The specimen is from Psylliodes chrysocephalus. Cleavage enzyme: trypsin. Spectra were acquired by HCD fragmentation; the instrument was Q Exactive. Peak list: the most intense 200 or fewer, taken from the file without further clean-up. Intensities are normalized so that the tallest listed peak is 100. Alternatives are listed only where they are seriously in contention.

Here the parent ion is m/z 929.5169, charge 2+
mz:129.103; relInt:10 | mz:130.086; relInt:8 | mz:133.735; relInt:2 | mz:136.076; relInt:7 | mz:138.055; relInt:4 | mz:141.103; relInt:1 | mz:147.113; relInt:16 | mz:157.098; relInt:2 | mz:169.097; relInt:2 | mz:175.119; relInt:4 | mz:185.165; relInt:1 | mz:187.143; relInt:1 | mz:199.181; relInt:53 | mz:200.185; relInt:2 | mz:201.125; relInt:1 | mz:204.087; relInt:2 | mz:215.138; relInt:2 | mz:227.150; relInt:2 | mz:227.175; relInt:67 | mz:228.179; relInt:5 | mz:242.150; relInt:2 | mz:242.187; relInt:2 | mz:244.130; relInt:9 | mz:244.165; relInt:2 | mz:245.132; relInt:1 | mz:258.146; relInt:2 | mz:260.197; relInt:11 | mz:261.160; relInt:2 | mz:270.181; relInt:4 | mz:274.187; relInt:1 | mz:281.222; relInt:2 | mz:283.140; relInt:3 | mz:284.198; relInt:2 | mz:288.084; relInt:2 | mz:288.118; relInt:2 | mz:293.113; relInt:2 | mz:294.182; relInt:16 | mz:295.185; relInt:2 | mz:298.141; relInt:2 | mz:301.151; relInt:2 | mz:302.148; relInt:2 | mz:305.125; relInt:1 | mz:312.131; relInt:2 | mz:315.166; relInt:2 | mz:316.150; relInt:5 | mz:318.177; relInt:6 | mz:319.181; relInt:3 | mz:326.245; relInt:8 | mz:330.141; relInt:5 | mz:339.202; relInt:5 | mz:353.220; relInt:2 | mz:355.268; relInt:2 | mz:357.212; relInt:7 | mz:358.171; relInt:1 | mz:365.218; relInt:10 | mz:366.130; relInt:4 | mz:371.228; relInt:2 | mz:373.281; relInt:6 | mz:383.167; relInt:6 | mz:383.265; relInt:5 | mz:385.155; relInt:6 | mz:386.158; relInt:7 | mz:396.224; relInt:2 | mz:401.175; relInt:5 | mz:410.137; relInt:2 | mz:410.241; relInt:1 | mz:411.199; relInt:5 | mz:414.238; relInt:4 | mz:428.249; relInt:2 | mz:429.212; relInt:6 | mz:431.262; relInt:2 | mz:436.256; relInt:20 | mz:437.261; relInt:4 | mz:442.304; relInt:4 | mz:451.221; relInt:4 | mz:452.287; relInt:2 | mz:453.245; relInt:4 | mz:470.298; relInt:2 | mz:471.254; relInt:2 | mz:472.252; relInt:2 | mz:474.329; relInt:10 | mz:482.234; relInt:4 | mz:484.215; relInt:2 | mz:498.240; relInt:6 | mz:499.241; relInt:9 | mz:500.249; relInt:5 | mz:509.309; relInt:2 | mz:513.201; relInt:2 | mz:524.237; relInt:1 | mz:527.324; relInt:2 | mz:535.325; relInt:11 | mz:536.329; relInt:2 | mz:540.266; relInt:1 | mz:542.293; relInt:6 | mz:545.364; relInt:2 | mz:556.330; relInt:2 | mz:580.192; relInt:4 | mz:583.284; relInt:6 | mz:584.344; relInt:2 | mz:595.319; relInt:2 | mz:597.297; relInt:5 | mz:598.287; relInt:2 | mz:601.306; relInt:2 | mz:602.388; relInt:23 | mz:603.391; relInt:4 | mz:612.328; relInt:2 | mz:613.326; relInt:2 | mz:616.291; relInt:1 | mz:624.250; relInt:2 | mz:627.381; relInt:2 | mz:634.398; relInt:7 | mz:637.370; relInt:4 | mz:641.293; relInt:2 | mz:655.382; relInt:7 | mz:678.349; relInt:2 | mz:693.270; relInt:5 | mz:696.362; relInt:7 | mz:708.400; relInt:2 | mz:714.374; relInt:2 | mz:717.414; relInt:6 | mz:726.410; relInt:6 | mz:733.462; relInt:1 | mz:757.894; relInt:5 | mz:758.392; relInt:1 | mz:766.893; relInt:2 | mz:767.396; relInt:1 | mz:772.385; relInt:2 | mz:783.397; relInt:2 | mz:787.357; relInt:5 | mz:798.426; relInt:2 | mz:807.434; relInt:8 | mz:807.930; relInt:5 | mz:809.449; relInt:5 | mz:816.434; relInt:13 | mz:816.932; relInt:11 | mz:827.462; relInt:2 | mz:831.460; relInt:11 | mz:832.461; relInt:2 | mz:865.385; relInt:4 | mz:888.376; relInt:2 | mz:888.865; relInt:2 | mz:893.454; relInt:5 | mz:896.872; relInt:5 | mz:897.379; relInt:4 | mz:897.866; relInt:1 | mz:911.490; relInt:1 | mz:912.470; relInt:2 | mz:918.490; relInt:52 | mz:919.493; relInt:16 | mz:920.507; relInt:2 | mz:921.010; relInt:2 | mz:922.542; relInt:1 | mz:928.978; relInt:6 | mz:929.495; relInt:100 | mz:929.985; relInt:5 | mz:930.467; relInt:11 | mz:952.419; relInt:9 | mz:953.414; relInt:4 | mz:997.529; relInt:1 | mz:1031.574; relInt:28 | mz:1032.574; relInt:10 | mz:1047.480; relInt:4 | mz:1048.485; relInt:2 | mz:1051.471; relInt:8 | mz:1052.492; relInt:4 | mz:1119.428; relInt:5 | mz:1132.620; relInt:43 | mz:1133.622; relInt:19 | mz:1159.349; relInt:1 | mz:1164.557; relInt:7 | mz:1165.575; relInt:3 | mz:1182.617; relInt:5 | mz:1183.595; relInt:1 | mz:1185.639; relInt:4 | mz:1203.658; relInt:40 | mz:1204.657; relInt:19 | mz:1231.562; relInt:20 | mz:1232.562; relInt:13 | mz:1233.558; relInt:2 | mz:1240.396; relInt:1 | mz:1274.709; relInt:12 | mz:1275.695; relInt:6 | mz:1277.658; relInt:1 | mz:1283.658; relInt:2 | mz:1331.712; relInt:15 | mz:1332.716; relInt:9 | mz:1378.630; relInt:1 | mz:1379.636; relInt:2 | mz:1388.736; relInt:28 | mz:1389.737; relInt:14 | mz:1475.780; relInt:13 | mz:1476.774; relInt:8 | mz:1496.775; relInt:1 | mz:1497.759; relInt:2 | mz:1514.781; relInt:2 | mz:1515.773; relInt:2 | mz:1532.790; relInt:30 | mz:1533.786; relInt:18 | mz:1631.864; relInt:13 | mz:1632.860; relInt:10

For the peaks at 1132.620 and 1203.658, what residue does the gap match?
The observed gap, 71.038, agrees with the residue mass of alanine (A), 71.037.

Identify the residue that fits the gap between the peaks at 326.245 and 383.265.
The match is glycine (G): gap 57.020, residue mass 57.021.

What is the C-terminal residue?
Lysine [K].

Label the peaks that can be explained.
- y1-H2O, 129.103
- y1-NH3, 130.086
- y1, 147.113
- int. VG, 157.098
- int. TI-CO, 187.143
- a2, 199.181
- a2 isotope, 200.185
- int. IS, 201.125
- int. TI, 215.138
- b2, 227.175
- b2 isotope, 228.179
- y2-H2O, 242.187
- int. VGS, 244.130
- int. VGS isotope, 245.132
- y2, 260.197
- int. IVG, 270.181
- int. VGSG, 301.151
- int. ISN, 315.166
- b3, 326.245
- y3-H2O, 355.268
- int. IVGS, 357.212
- y3, 373.281
- b4, 383.265
- a5, 442.304
- b5-H2O, 452.287
- b5, 470.298
- y4, 474.329
- b6-H2O, 509.309
- b6, 527.324
- y5, 545.364
- b7, 584.344
- y6, 602.388
- y6 isotope, 603.391
- a8, 627.381
- b8-H2O, 637.370
- b8, 655.382
- b9-H2O, 708.400
- y7, 717.414
- b9, 726.410
- y17-H2O++, 757.894
- y17-H2O++ isotope, 758.392
- y17++, 766.893
- y17++ isotope, 767.396
- y18-H2O++, 807.434
- y18-H2O++ isotope, 807.930
- b10-H2O, 809.449
- y18++, 816.434
- y18++ isotope, 816.932
- b10, 827.462
- y8, 831.460
- y8 isotope, 832.461
- y9, 918.490
- y9 isotope, 919.493
- p-NH3++, 921.010
- b11-H2O, 922.542
- y10, 1031.574
- y10 isotope, 1032.574
- y11, 1132.620
- y11 isotope, 1133.622
- y12-H2O, 1185.639
- y12, 1203.658
- y12 isotope, 1204.657
- y14, 1331.712
- y14 isotope, 1332.716
- y15, 1388.736
- y15 isotope, 1389.737
- y16, 1475.780
- y16 isotope, 1476.774
- y17-H2O, 1514.781
- y17-H2O isotope, 1515.773
- y17, 1532.790
- y17 isotope, 1533.786
- y18, 1631.864
- y18 isotope, 1632.860

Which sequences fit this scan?
1. LIVGSGGAATISNDGATILK 0.99